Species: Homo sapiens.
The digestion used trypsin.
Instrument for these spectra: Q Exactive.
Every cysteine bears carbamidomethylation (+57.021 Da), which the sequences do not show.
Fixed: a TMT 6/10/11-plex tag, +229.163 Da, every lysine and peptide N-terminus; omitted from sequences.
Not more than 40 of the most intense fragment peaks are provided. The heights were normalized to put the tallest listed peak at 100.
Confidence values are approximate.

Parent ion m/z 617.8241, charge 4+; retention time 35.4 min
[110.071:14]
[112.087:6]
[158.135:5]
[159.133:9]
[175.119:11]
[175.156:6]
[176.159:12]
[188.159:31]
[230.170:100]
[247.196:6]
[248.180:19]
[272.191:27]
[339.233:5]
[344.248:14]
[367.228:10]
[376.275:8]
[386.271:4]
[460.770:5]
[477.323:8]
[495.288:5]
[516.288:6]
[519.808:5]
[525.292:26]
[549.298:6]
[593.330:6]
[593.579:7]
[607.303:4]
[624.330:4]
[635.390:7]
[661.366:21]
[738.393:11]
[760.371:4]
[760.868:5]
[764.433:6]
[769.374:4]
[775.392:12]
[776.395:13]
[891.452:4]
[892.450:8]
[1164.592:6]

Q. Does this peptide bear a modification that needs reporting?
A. Yes (phosphorylation on S7).

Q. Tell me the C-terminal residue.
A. It is lysine (K).

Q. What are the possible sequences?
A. HQEGKVS[Phospho]DEREGTTK
P(correct): 99%

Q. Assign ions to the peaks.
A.
m/z 376.275: y(1)
m/z 477.323: y(2)
m/z 635.390: y(4)
m/z 764.433: y(5)
m/z 460.770: y(6)++
m/z 525.292: y(7)++
m/z 367.228: b(1)
m/z 495.288: b(2)
m/z 624.330: b(3)
m/z 519.808: b(5)++
m/z 516.288: y(7)-H2O++
m/z 607.303: b(3)-NH3
m/z 661.366: b(8)-H3PO4++
m/z 339.233: a(1)
m/z 593.330: precursor-H3PO4++++
m/z 110.071: imm H
m/z 112.087: imm R-NH3
m/z 230.170: whole tag
m/z 593.579: precursor-H3PO4++++ iso1

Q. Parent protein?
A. G patch domain-containing protein 4 (GPATCH4, Q5T3I0), residues 247 to 261.

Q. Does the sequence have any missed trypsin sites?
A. Missed sites: 2, after K5 and R10.